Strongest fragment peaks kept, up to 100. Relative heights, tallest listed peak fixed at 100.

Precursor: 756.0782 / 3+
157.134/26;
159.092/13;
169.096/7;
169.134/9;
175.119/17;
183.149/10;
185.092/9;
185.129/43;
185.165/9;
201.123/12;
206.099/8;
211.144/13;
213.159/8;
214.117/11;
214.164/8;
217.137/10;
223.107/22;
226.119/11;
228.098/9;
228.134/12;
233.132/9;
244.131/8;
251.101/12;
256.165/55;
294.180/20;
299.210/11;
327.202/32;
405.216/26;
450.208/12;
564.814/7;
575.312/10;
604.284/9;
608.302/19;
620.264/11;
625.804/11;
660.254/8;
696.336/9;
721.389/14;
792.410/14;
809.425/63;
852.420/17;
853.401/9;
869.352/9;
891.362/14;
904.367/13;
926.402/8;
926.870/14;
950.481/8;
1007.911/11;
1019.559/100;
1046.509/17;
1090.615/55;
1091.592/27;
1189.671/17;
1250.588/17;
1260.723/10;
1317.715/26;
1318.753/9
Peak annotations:
157.134 a2
169.096 int. AP
175.119 y1
183.149 int. PI-CO
185.129 b2
201.123 int. LS
211.144 int. PI
214.117 int. AAA
228.134 int. GAV
244.131 y4-NH3 2+
256.165 b3
299.210 a4
327.202 b4
405.216 y7 2+
575.312 y5
792.410 y7-NH3
809.425 y7
1019.559 y9
1090.615 y10
1189.671 y11
1317.715 y13
First choice: IAAALSTTGYGAVAPIPHAETVR [confident]
Chemical formula: C101H164N28O31; Monoisotopic mass: 2265.2117 Da; Error: +0.5 ppm; Bond coverage: 10 of 22; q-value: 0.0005; Taxon: Cupriavidus metallidurans; Measured neutral mass: 2265.213 Da; Cleavage: one end was not made by the enzyme; Order not fixed by the main ion series: I1-A2, L5-Y10, G11-A12, P15-I16, P17-H18, A19-V22

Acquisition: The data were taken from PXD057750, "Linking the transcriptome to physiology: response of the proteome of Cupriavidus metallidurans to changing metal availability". Origin (species): Cupriavidus metallidurans CH34. Sample conditions: medium: Tris-buffered mineral salt medium with sodium gluconate. Proteins were digested with trypsin. Spectra were recorded on Orbitrap Exploris 480 using HCD fragmentation.